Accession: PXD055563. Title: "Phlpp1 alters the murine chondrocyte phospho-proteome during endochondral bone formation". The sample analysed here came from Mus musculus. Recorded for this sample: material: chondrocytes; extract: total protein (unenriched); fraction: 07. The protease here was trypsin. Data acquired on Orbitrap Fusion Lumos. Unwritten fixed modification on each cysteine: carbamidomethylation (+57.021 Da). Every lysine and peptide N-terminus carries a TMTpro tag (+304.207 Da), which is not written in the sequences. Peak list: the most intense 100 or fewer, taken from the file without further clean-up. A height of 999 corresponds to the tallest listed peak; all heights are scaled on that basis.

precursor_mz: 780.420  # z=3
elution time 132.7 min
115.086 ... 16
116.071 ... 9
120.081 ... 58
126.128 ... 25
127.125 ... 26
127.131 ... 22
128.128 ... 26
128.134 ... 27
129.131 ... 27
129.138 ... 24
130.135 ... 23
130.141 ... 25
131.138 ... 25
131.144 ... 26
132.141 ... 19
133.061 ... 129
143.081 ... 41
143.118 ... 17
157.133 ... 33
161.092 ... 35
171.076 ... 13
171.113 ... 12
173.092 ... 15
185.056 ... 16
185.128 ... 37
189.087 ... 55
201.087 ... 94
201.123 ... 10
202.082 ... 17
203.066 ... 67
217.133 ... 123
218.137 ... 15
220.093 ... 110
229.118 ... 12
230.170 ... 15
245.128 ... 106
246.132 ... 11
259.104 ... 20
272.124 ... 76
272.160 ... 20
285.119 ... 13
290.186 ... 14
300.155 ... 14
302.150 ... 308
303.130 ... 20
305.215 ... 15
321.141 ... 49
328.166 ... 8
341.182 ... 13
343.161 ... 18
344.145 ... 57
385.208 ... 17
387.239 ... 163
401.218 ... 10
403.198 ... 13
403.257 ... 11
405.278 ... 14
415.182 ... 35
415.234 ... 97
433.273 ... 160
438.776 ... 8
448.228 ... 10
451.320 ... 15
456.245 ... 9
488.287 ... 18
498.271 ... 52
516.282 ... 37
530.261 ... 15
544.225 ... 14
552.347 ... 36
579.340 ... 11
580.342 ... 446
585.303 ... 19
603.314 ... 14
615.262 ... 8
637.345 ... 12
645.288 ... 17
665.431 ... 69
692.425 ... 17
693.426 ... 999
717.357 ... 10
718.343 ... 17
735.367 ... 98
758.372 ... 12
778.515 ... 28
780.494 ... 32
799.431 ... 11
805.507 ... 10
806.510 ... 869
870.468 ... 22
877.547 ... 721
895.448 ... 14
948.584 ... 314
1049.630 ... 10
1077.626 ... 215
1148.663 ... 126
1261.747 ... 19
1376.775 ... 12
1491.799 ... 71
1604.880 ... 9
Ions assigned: 220.093 y2+, 321.141 y3+, 735.367 y7+, 433.273 b1+, 580.342 b2+, 693.426 b3+, 806.510 b4+, 877.547 b5+, 948.584 b6+, 1077.626 b7+, 1148.663 b8+, 1261.747 b9+, 1376.775 b10+, 1491.799 b11+, 1604.880 b12+, 202.082 y2-H2O+, 203.066 y2-NH3+, 303.130 y3-H2O+, 717.357 y7-H2O+, 718.343 y7-NH3+, 405.278 a1+, 552.347 a2+, 665.431 a3+, 778.515 a4+, 1049.630 a7+, 115.086 internal AA-CO, 143.081 internal AA, 143.118 internal GI-CO, 157.133 internal LA-CO, 161.092 internal TS-CO, 171.076 internal TS-H2O, 171.113 internal GI, 173.092 internal AE-CO, 185.128 internal LA, 189.087 internal TS, 201.087 internal AE, 201.123 internal ID-CO, 217.133 internal PF-CO, 229.118 internal ID, 245.128 internal PF, 272.124 internal AAE, 272.160 internal GIT, 300.155 internal AID, 302.150 internal PFG, 343.161 internal AAEA, 344.145 internal IDD, 385.208 internal LAAE, 415.182 internal AIDD, 415.234 internal IPFG, 516.282 internal PFGIT, 603.314 internal PFGITS, 120.081 immonium F, 305.215 intact tag, 126.128 reporter ion, 127.125 reporter ion, 127.131 reporter ion, 128.128 reporter ion, 128.134 reporter ion, 129.131 reporter ion, 129.138 reporter ion, 130.135 reporter ion, 130.141 reporter ion, 131.138 reporter ion, 131.144 reporter ion, 132.141 reporter ion, 218.137 internal PF-CO 13C, 246.132 internal PF 13C
Leading candidate: QFLLAAEAIDDIPFGITSN
Probability correct: 0.99
Monoisotopic mass: 2338.2381 Da
Backbone bonds with an ion: 14 of 18
Protein match: Protein disulfide-isomerase (P4hb, P09103)
Protein positions: 173-191
Organism: Mus musculus
Neutral mass: 2338.238 Da
Stretches of unproven order: P13-I16, S18-N19